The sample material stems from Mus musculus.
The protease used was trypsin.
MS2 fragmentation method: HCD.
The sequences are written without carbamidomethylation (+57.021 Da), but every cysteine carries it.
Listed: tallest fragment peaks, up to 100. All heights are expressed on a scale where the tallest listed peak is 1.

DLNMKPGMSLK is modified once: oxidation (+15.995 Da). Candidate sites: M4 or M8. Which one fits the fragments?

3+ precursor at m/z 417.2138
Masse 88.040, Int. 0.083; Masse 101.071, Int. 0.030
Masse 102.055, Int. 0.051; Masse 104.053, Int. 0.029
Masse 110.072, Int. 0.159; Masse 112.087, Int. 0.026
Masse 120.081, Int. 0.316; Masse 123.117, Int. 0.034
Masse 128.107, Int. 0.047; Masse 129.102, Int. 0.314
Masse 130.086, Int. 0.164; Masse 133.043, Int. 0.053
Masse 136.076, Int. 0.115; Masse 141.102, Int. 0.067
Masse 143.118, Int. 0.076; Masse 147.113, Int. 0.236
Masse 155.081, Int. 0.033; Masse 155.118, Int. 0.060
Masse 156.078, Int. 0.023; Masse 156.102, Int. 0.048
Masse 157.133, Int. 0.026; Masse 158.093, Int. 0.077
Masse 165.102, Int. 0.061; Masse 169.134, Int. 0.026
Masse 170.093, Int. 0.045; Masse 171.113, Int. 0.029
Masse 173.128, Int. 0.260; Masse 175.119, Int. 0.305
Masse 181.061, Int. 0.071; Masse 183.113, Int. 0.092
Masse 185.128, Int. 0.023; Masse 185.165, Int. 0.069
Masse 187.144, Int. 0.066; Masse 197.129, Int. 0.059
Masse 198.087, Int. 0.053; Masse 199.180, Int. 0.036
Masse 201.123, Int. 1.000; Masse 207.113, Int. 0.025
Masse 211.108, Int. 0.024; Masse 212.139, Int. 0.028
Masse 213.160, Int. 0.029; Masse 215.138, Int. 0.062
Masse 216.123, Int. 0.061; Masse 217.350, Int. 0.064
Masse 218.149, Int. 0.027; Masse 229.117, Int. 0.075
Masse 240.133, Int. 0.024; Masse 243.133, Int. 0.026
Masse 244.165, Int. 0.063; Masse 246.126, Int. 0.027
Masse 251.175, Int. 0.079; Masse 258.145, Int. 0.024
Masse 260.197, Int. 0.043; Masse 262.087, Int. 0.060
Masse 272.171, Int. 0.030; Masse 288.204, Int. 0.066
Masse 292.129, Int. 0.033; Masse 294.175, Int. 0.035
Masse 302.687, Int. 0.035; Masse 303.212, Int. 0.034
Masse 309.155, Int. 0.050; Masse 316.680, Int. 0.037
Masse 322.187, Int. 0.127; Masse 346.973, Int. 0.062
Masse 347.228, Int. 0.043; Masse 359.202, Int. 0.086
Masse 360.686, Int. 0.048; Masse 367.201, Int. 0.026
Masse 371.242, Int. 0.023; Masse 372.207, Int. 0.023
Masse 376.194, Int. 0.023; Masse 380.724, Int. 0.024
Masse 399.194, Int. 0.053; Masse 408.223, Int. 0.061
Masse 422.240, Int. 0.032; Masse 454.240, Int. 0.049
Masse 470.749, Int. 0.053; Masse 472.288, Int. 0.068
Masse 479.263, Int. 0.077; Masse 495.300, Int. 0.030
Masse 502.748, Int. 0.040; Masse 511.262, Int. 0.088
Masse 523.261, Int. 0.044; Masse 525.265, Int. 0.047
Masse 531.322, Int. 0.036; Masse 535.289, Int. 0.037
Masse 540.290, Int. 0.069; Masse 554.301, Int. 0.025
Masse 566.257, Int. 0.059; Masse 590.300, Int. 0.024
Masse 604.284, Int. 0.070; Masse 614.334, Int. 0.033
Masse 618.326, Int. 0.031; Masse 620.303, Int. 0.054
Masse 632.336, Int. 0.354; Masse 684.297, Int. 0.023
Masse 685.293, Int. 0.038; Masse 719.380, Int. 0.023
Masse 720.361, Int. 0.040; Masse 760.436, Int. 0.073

M4 is the modified position, so the peptide reads DLNM[+15.9949]KPGMSLK. When tested against y6 2+ at 316.680, y6 at 632.336 and y7 at 760.436, the placement at M4 holds and the placement at M8 does not.

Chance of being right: 0.99
Fragment annotation: 88.040 = a1; 104.053 = Imm-M; 129.102 = y1-H2O; 130.086 = y1-NH3; 147.113 = y1; 201.123 = a2; 211.108 = b2-H2O; 229.117 = b2; 260.197 = y2; 316.680 = y6 2+; 347.228 = y3; 372.207 = y7-NH3 2+; 380.724 = y7 2+; 422.240 = y8-CH4SO 2+; 454.240 = y8 2+; 479.263 = y9-CH4SO 2+; 502.748 = y9-NH3 2+; 511.262 = y9 2+; 535.289 = y5; 614.334 = y6-H2O; 632.336 = y6; 760.436 = y7